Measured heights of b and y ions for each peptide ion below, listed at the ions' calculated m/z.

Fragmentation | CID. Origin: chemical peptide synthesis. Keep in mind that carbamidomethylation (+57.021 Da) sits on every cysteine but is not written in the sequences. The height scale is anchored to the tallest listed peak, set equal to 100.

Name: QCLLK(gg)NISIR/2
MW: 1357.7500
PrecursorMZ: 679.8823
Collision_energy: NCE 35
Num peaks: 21
288.203 19 y2
289.096 9 b2
375.235 92 y3
379.205 5 b5^2+
402.181 10 b3
422.754 2 y6^2+
436.226 2 b6^2+
479.296 19 y7^2+
488.319 24 y4
515.265 10 b4
535.838 23 y8^2+
602.362 100 y5
615.853 10 y9^2+
757.403 7 b5
844.500 71 y6
871.445 2 b6
957.584 22 y7
984.530 13 b7
1070.668 14 y8
1071.562 10 b8
1184.646 7 b9

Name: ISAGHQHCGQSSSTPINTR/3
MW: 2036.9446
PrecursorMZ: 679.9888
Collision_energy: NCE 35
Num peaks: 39
272.160 3 b3
276.167 3 y2
300.677 9 y5^2+
390.210 3 y3
438.233 10 y8^2+
446.198 7 b8^2+
466.241 10 b5
474.709 6 b9^2+
481.749 1 y9^2+
503.294 4 y4
538.738 67 b10^2+
545.778 1 y10^2+
574.289 7 y11^2+
582.254 43 b11^2+
594.299 14 b6
600.346 100 y5
625.770 54 b12^2+
654.304 26 y12^2+
669.286 10 b13^2+
701.394 49 y6
719.810 30 b14^2+
722.833 13 y13^2+
731.358 22 b7
768.336 1 b15^2+
786.863 7 y14^2+
788.426 38 y7
824.878 7 b16^2+
855.392 10 y15^2+
875.458 41 y8
881.900 10 b17^2+
883.903 12 y16^2+
891.389 3 b8
919.422 25 y17^2+
932.424 4 b18^2+
948.410 3 b9
962.490 42 y9
1076.469 4 b10
1090.549 3 y10
1147.570 7 y11

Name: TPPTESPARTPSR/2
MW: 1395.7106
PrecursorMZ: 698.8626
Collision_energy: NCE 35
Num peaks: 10
359.204 12 y3
436.241 50 y8^2+
460.251 12 y4
526.251 12 b5
599.812 100 y11^2+
648.339 44 y12^2+
784.442 6 y7
871.474 25 y8
1198.617 6 y11
1222.606 12 b12

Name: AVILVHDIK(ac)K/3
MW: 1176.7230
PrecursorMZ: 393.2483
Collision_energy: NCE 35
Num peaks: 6
171.113 9 b2
284.197 2 b3
341.698 1 y5^2+
447.774 7 y7^2+
504.316 100 y8^2+
553.850 2 y9^2+

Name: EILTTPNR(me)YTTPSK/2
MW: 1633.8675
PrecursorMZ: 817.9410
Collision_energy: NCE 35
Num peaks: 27
243.134 6 b2
331.198 35 y3
356.218 2 b3
432.245 11 y4
457.266 3 b4
533.293 2 y5
539.288 6 y9^2+
558.313 2 b5
589.812 11 y10^2+
640.336 21 y11^2+
652.846 2 b11^2+
696.356 29 y6
696.878 20 y12^2+
701.372 2 b12^2+
744.888 8 b13^2+
753.420 30 y13^2+
769.409 5 b7
866.473 3 y7
939.526 4 b8
1077.569 78 y9
1102.589 5 b9
1178.616 25 y10
1203.637 20 b10
1279.664 24 y11
1304.684 100 b11
1392.748 8 y12
1488.769 8 b13

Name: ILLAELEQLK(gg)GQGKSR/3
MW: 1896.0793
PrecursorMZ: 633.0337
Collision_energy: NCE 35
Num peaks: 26
227.175 14 b2
262.151 1 y2
288.167 4 y5^2+
340.259 6 b3
390.246 3 y3
411.297 4 b4
437.746 9 y7^2+
447.267 1 y4
494.288 5 y8^2+
540.339 11 b5
575.326 5 y5
622.839 18 y10^2+
653.423 5 b6
661.888 3 b11^2+
679.381 16 y11^2+
743.902 17 y12^2+
754.428 1 b13^2+
779.421 49 y13^2+
782.466 5 b7
818.475 8 b14^2+
835.963 100 y14^2+
861.991 8 b15^2+
874.485 2 y7
892.505 5 y15^2+
910.524 3 b8
1023.608 5 b9

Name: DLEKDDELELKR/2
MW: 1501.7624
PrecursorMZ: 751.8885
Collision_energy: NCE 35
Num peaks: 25
229.118 4 b2
303.214 5 y2
358.161 6 b3
358.659 3 b6^2+
416.298 19 y3
486.256 5 b4
509.264 3 y8^2+
545.341 14 y4
573.312 45 y9^2+
601.283 23 b5
637.833 45 y10^2+
658.425 24 y5
664.833 2 b11^2+
694.375 100 y11^2+
716.310 29 b6
787.467 45 y6
845.352 7 b7
902.494 48 y7
958.436 4 b8
1017.521 84 y8
1087.479 8 b9
1145.616 21 y9
1200.563 6 b10
1274.659 6 y10
1328.658 15 b11

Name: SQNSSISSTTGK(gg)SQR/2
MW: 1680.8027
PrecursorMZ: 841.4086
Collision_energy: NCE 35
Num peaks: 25
303.178 5 y2
390.210 34 y3
617.289 10 b6
632.347 10 y4
633.326 1 y11^2+
676.842 7 y12^2+
689.369 38 y5
690.323 4 b13^2+
704.321 4 b7
733.863 26 y13^2+
790.417 36 y6
791.353 12 b8
797.893 2 y14^2+
891.464 27 y7
892.401 13 b9
978.496 42 y8
993.448 5 b10
1065.528 100 y9
1178.612 26 y10
1265.644 19 y11
1292.608 23 b12
1352.676 10 y12
1379.640 1 b13
1466.719 4 y13
1507.698 3 b14

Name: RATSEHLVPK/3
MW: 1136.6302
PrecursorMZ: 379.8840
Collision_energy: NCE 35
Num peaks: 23
147.113 10 y1
208.616 1 b4^2+
228.146 3 b2
244.166 29 y2
273.138 1 b5^2+
297.192 23 y5^2+
329.193 2 b3
341.667 67 b6^2+
343.234 16 y3
361.713 11 y6^2+
398.209 85 b7^2+
405.229 1 y7^2+
416.225 5 b4
447.743 100 b8^2+
455.753 1 y8^2+
456.318 23 y4
491.272 1 y9^2+
496.270 14 b9^2+
545.268 35 b5
593.377 4 y5
682.327 12 b6
795.411 2 b7
894.479 3 b8

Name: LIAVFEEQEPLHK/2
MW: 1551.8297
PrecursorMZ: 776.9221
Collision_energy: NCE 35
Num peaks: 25
227.175 5 b2
284.172 10 y2
298.213 23 b3
376.208 4 y6^2+
397.256 13 y3
494.309 71 y4
544.349 6 b5
578.785 14 y9^2+
623.351 19 y5
628.320 34 y10^2+
663.838 76 y11^2+
673.392 10 b6
703.869 6 b12^2+
720.380 9 y12^2+
751.410 21 y6
802.435 8 b7
880.452 36 y7
930.493 12 b8
1009.495 52 y8
1059.536 40 b9
1156.589 100 b10
1255.632 14 y10
1269.672 7 b11
1326.669 19 y11
1406.731 18 b12